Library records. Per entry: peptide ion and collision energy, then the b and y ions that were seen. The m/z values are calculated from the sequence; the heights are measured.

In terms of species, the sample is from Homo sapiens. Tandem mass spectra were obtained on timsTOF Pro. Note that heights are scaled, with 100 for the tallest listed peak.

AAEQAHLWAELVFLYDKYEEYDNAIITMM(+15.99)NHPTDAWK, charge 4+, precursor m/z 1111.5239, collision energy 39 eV
333.192   41 = y2
404.229   28 = y3
608.279   17 = b6
717.357   50 = y6
721.363   19 = b7
854.416   32 = y7
1107.522   27 = b10
1115.494   25 = y9
1148.006   38 = y19(2+)
1220.606   11 = b11
1229.538   100 = y20(2+)

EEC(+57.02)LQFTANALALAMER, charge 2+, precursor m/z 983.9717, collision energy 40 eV
419.123   99 = b3
435.202   82 = y3
506.239   82 = y4
619.323   22 = y5
690.360   72 = y6
803.444   88 = y7
807.334   100 = b6
874.482   60 = y8
908.382   91 = b7
979.419   77 = b8
988.524   22 = y9
1059.562   19 = y10
1093.462   47 = b9
1160.609   26 = y11
1277.583   91 = b11
1307.678   43 = y12

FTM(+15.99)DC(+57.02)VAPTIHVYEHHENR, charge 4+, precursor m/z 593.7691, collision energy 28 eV
418.204   34 = y3
492.718   45 = y7(2+)
511.186   66 = b4
542.252   39 = y8(2+)
555.263   40 = y4
610.781   29 = y9(2+)
667.323   100 = y10(2+)
671.216   26 = b5
692.322   44 = y5
717.847   49 = y11(2+)
766.374   52 = y12(2+)
770.285   33 = b6
801.892   37 = y13(2+)
821.365   20 = y6
841.322   32 = b7
851.426   41 = y14(2+)
984.428   56 = y7
1083.497   7 = y8

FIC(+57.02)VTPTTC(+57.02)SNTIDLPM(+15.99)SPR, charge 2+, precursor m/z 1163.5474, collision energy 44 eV
421.190   37 = b3
520.259   38 = b4
603.292   100 = y5
621.307   54 = b5
1080.485   26 = b9
1167.517   23 = b10

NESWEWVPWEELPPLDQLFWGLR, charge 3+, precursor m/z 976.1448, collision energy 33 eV
517.204   31 = b4
531.304   25 = y4
646.247   80 = b5
671.369   100 = y11(2+)
678.372   34 = y5
791.456   11 = y6
832.326   57 = b6
919.515   24 = y7
931.394   45 = b7
998.520   38 = y16(2+)
1341.731   5 = y11

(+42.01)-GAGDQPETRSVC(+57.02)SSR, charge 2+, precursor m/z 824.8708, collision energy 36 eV
349.183   46 = y3
509.214   100 = y4
608.282   9 = y5
695.314   60 = y6
1041.460   15 = b10
1140.528   19 = b11

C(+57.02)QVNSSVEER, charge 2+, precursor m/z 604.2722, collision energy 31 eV
289.096   39 = b2
304.162   34 = y2
388.165   35 = b3
433.204   31 = y3
502.208   43 = b4
532.273   30 = y4
619.305   23 = y5
706.337   57 = y6
820.380   100 = y7
919.448   39 = y8
1047.506   23 = y9